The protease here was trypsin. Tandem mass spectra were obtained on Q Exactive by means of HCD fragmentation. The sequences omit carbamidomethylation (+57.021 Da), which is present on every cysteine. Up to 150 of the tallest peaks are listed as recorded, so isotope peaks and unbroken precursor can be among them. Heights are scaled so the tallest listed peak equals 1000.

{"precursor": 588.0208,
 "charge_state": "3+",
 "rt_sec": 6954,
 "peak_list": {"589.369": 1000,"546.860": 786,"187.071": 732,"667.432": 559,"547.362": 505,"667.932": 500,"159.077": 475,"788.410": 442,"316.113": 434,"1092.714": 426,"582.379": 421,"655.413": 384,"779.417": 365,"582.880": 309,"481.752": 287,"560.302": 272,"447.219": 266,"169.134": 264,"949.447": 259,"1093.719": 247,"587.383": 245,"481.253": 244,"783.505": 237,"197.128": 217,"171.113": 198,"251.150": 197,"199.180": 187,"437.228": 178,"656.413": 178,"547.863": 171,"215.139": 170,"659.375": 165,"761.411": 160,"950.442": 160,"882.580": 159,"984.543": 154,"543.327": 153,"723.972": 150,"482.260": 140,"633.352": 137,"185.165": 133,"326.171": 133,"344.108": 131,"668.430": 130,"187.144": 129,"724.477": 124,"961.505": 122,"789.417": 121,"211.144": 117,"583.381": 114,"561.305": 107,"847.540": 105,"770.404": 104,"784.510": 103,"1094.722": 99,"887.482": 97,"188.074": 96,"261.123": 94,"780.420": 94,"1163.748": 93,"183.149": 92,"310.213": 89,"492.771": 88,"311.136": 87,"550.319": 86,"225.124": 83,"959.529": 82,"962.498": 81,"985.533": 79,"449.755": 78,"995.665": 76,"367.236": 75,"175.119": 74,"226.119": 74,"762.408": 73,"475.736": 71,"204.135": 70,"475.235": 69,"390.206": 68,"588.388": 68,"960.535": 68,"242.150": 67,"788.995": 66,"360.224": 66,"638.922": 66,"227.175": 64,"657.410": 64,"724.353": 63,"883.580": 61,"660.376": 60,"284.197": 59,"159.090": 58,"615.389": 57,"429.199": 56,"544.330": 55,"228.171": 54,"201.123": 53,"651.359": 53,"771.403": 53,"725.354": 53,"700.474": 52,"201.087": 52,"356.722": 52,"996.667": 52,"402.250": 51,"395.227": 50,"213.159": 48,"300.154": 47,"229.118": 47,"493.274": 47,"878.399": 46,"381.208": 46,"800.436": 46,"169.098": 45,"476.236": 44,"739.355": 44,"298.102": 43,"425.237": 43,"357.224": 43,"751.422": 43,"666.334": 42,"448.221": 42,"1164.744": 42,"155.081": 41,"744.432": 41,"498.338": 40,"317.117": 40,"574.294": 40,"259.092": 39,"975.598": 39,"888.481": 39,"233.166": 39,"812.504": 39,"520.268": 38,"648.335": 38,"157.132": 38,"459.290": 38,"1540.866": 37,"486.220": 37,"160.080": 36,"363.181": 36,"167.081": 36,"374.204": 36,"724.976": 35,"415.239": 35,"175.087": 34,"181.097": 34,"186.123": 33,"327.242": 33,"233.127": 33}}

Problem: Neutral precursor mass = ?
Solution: Mass (neutral) 1761.041 Da, computed as (m/z − 1.00728) × 3.

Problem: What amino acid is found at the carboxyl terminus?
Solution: Lysine (K)

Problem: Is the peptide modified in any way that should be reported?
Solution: Modifications to report: none.

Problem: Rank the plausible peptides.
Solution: GEELGIAPLVKPVVGGVK
Probability: 99%

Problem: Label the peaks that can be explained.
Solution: a2 = 159.077 | a2 isotope = 160.080 | b2 = 187.071 | b2 isotope = 188.074 | y2-18 = 228.171 | GIA internal = 242.150 | LGI internal = 284.197 | b3-18 = 298.102 | ELG internal = 300.154 | PLV internal = 310.213 | b3 = 316.113 | b3 isotope = 317.117 | y4 = 360.224 | b4 = 429.199 | y5 = 459.290 | b5 = 486.220 | y10^2 = 498.338 | y11^2 = 546.860 | y11^2 isotope = 547.362 | y11^2 2nd isotope = 547.863 | y12^2 = 582.379 | y12^2 isotope = 582.880 | y12^2 2nd isotope = 583.381 | y13^2 = 638.922 | y7 = 655.413 | y7 isotope = 656.413 | y7 2nd isotope = 657.410 | y14^2 = 667.432 | y14^2 isotope = 667.932 | y14^2 2nd isotope = 668.430 | y15^2 = 723.972 | y15^2 isotope = 724.477 | y15^2 2nd isotope = 724.976 | y8 = 783.505 | y8 isotope = 784.510 | y9 = 882.580 | y9 isotope = 883.580 | y10 = 995.665 | y10 isotope = 996.667 | y11 = 1092.714 | y11 isotope = 1093.719 | y11 2nd isotope = 1094.722 | y12 = 1163.748 | y12 isotope = 1164.744
Likely also present: IHWLTQPVEVIGNEK, 3+, precursor 588.32. Ions: b2 = 251.150 | b3 = 437.228 | y4 = 447.219 | y5 = 560.302 | b5 = 651.359 | y6 = 659.375 | b6 = 779.417 | y7 = 788.410 | y8 = 887.482